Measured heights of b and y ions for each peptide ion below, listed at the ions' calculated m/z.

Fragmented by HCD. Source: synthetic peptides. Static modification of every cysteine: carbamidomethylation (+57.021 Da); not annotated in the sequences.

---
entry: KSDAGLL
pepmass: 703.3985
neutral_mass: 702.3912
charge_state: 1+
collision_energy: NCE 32
peaks:
  - {mz: 132.102, intensity: 2, annotation: "y1"}
  - {mz: 216.134, intensity: 8, annotation: "b2"}
  - {mz: 245.186, intensity: 7, annotation: "y2"}
  - {mz: 302.207, intensity: 3, annotation: "y3"}
  - {mz: 331.161, intensity: 31, annotation: "b3"}
  - {mz: 373.245, intensity: 2, annotation: "y4"}
  - {mz: 402.198, intensity: 30, annotation: "b4"}
  - {mz: 459.220, intensity: 29, annotation: "b5"}
  - {mz: 488.271, intensity: 3, annotation: "y5"}
  - {mz: 572.304, intensity: 100, annotation: "b6"}
  - {mz: 575.304, intensity: 5, annotation: "y6"}

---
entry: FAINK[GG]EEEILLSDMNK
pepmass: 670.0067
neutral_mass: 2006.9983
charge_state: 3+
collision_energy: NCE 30
peaks:
  - {mz: 147.113, intensity: 12, annotation: "y1"}
  - {mz: 219.113, intensity: 30, annotation: "b2"}
  - {mz: 261.156, intensity: 23, annotation: "y2"}
  - {mz: 332.197, intensity: 7, annotation: "b3"}
  - {mz: 354.173, intensity: 5, annotation: "y6++"}
  - {mz: 392.196, intensity: 16, annotation: "y3"}
  - {mz: 446.240, intensity: 4, annotation: "b4"}
  - {mz: 473.735, intensity: 4, annotation: "b7++"}
  - {mz: 507.223, intensity: 18, annotation: "y4"}
  - {mz: 538.256, intensity: 14, annotation: "b8++"}
  - {mz: 594.255, intensity: 85, annotation: "y5"}
  - {mz: 594.798, intensity: 8, annotation: "b9++"}
  - {mz: 651.340, intensity: 5, annotation: "b10++"}
  - {mz: 688.378, intensity: 6, annotation: "b5"}
  - {mz: 707.339, intensity: 100, annotation: "y6"}
  - {mz: 781.890, intensity: 5, annotation: "y12++"}
  - {mz: 817.420, intensity: 7, annotation: "b6"}
  - {mz: 820.423, intensity: 73, annotation: "y7"}
  - {mz: 838.912, intensity: 9, annotation: "y13++"}
  - {mz: 874.432, intensity: 8, annotation: "b14++"}
  - {mz: 895.454, intensity: 7, annotation: "y14++"}
  - {mz: 933.507, intensity: 17, annotation: "y8"}
  - {mz: 946.463, intensity: 8, annotation: "b7"}
  - {mz: 1062.550, intensity: 9, annotation: "y9"}
  - {mz: 1075.505, intensity: 39, annotation: "b8"}
  - {mz: 1188.589, intensity: 23, annotation: "b9"}
  - {mz: 1191.593, intensity: 6, annotation: "y10"}
  - {mz: 1301.674, intensity: 4, annotation: "b10"}

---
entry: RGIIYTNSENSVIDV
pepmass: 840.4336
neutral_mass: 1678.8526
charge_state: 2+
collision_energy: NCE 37
peaks:
  - {mz: 118.086, intensity: 8, annotation: "y1"}
  - {mz: 214.130, intensity: 3, annotation: "b2"}
  - {mz: 233.113, intensity: 52, annotation: "y2"}
  - {mz: 327.214, intensity: 21, annotation: "b3"}
  - {mz: 346.197, intensity: 10, annotation: "y3"}
  - {mz: 440.298, intensity: 77, annotation: "b4"}
  - {mz: 453.246, intensity: 13, annotation: "b8++"}
  - {mz: 574.788, intensity: 3, annotation: "b10++"}
  - {mz: 603.361, intensity: 66, annotation: "b5"}
  - {mz: 618.304, intensity: 38, annotation: "b11++"}
  - {mz: 704.409, intensity: 37, annotation: "b6"}
  - {mz: 818.452, intensity: 64, annotation: "b7"}
  - {mz: 905.484, intensity: 44, annotation: "b8"}
  - {mz: 1034.526, intensity: 100, annotation: "b9"}
  - {mz: 1148.569, intensity: 30, annotation: "b10"}
  - {mz: 1235.601, intensity: 66, annotation: "b11"}
  - {mz: 1334.670, intensity: 33, annotation: "b12"}